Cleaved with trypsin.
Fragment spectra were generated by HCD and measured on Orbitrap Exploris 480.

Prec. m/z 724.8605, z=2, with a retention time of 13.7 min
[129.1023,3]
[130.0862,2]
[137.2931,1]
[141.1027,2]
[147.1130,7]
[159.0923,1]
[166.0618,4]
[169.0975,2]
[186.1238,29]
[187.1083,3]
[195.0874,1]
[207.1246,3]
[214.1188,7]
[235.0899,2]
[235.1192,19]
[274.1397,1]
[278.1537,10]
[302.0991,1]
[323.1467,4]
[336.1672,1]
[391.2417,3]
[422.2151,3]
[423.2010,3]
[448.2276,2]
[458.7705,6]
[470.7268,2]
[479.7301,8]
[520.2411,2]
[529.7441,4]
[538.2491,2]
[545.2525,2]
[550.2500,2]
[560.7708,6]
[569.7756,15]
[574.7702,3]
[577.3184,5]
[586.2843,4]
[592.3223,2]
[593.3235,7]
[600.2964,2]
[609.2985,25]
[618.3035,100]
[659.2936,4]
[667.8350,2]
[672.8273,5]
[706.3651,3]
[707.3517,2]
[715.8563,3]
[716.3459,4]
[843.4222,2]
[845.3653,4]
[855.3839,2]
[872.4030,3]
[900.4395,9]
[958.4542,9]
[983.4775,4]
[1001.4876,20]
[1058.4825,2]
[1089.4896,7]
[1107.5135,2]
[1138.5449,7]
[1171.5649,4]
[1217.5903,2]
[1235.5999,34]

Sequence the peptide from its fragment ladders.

A precursor at m/z 724.8605 with charge 2+ means a neutral mass of 1447.706 Da.

For the y series, read from the C-terminus and start from water plus a proton (19.018):
y1 147.1130: +128.0952 = K
y2 278.1537: +131.0407 = M
y3 391.2417: +113.0880 = L/I
y4 577.3184: +186.0767 = W
y5 706.3651: +129.0467 = E
y6 843.4222: +137.0571 = H
y7 900.4395: +57.0173 = G
y8 1001.4876: +101.0481 = T
y9 1138.5449: +137.0573 = H
y10 1235.5999: +97.0550 = P
From the final y ion to the full peptide (MH+): 213.11 = possibly G + R, or N + V

b series read N-terminus first; origin at a proton (1.007):
b2 214.1188: +213.1115 = possibly G + R, or N + V
b4 448.2276: +234.1088 = possibly A + Y, or F + S, or H + P
b 872.4030: +424.1754 = an unread stretch
b 1058.4825: +186.0795 = W
b 1171.5649: +113.0824 = L/I
Whole peptide (MH+, less water) minus the last b ion: 259.14 = possibly K + M

These steps get as far as <gap 213.1115>PHTGHEWLMK, leaving the gaps open. Any L could be I.

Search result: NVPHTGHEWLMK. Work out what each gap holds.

The gap of 213.1115 is NV, calculated 213.111.
Whole peptide: calculated 1447.703 Da, measured 1447.706.

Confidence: confident
What each peak is:
618.3035  y10^2
1235.5999  y10
186.1238  a2
609.2985  y10-H2O^2
1001.4876  y8
235.1192  int(PH)
569.7756  y9^2
278.1537  y2
900.4395  y7
214.1188  b2
1138.5449  y9
147.1130  y1
560.7708  y9-H2O^2
577.3184  y4
659.2936  int(PHTGHE)
529.7441  b9^2
586.2843  b10^2
983.4775  y8-H2O
1171.5649  b10
716.3459  prec-NH3^2
129.1023  y1-H2O
391.2417  y3
715.8563  prec-H2O^2
872.4030  b8
706.3651  y5
422.2151  y6^2
207.1246  int(PH-CO)
1217.5903  y10-H2O
1058.4825  b9
843.4222  y6
667.8350  y11^2
130.0862  y1-NH3
855.3839  b8-NH3
448.2276  b4
336.1672  int(PHT)
159.0923  imm(W)
195.0874  int(GH)